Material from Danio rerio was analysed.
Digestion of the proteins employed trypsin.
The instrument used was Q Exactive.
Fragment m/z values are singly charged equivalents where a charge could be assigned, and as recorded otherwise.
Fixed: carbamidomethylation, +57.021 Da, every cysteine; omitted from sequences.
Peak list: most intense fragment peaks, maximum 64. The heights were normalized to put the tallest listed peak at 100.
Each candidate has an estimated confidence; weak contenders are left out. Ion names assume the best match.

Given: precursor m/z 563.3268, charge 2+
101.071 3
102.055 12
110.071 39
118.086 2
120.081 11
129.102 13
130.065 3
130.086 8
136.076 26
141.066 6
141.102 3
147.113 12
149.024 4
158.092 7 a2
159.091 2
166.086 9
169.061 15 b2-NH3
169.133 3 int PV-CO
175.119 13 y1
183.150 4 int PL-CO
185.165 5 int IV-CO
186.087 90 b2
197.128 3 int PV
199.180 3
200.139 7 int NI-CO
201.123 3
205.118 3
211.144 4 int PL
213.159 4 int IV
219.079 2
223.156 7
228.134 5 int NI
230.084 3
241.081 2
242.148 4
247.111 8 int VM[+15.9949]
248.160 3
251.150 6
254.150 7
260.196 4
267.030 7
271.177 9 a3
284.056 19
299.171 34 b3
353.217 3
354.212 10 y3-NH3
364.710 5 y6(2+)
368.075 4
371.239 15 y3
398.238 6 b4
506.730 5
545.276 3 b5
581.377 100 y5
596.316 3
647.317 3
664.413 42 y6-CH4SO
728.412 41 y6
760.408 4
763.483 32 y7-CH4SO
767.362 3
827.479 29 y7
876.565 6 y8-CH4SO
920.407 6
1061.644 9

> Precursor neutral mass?
Multiplying (m/z − 1.00728) by 2 gives a neutral mass of 1124.639 Da.

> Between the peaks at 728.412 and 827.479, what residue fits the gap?
gap=99.067; residue=valine (V); residue mass=99.068

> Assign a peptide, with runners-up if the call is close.
ANIVM[+15.9949]PLPVR [confident]

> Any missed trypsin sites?
No, none.

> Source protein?
Actinodin2 (and2, A9JRX1), residues 132 to 141.

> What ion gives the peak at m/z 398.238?
What appears at m/z 398.238 is b4, namely the first 4 residues (ANIV), charge 1+.

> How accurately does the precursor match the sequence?
The computed m/z is 563.3261; the error is therefore +1.3 ppm.